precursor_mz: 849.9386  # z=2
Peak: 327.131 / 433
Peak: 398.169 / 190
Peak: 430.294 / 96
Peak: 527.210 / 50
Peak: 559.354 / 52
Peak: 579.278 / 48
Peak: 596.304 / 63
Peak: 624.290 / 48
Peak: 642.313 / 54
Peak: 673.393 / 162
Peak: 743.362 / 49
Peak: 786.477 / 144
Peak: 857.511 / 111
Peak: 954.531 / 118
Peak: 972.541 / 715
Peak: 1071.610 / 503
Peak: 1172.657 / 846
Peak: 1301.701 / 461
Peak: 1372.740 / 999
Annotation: 1372.740 y13 | 1172.657 y11 | 972.541 y9 | 1071.610 y10 | 1301.701 y12 | 327.131 b2 | 398.169 b3 | 673.393 y6 | 786.477 y7 | 954.531 y9-18 | 857.511 y8 | 559.354 y5 | 527.210 b4
Hits: {"YYAETVS(fo)ALNEVLAK": "90%"}
Modified residues: formylation on S7
Chemical formula: C77H119N17O26
Mass error: +6.7 ppm
Share of listed intensity explained: 93%
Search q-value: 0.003
Observed mass: 1697.863 Da
Order taken from the database: E11-K15

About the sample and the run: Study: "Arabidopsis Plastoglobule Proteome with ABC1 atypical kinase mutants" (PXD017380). Sample source (organism): Arabidopsis thaliana. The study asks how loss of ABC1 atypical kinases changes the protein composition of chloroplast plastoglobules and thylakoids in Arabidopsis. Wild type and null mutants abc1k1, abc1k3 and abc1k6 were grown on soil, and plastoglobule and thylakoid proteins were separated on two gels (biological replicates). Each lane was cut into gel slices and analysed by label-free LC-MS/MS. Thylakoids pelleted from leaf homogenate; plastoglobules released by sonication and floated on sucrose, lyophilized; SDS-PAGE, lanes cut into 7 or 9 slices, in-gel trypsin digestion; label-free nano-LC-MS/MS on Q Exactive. Sample details: strain: Col-0; time: 2.5 weeks growth; medium: soil, 16 hour photoperiod. Peptides were generated by digestion with trypsin. Instrument = Q Exactive.